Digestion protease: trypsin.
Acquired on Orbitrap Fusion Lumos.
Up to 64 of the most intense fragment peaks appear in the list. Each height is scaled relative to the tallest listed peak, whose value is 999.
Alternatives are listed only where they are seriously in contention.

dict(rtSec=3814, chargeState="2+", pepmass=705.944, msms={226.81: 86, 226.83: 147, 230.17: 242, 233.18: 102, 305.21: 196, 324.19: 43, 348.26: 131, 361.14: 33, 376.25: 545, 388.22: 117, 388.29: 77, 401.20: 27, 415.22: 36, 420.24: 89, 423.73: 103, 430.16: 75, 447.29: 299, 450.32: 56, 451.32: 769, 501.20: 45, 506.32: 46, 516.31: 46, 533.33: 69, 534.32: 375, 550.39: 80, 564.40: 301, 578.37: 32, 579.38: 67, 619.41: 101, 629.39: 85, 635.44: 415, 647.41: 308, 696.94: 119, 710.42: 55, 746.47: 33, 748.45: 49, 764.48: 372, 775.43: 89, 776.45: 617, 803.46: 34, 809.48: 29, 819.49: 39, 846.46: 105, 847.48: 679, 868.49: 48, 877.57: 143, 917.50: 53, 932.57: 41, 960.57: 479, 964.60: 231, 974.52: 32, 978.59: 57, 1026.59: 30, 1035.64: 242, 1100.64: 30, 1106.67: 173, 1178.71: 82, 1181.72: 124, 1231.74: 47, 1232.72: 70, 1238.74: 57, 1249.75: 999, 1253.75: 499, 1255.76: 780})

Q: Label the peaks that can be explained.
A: y1 (451.32); y2 (564.40); y3 (635.44); y4 (764.48); y5 (877.57); y6 (964.60); y7 (1035.64); b1 (376.25); b2 (447.29); b3 (534.32); b4 (647.41); b5 (776.45); b6 (847.48); b7 (960.57); y4-H2O (746.47); b3-H2O (516.31); b4-H2O (629.39); a1 (348.26); a3 (506.32); a4 (619.41); a5 (748.45); a6 (819.49); a7 (932.57); p-H2O^2 (696.94); int. ASIE (401.20); intact tag (305.21)

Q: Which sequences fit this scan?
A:
- (+304.21)-AASIEALK(+304.21)	very strong
Likely also present: (+304.21)-DINQAAGQFSAMQK(+304.21)/3 at m/z 706.38, with b2 (533.33); y2 (579.38); y3 (710.42); b4 (775.43); b5 (846.46); y5 (868.49); b6 (917.50); b7 (974.52)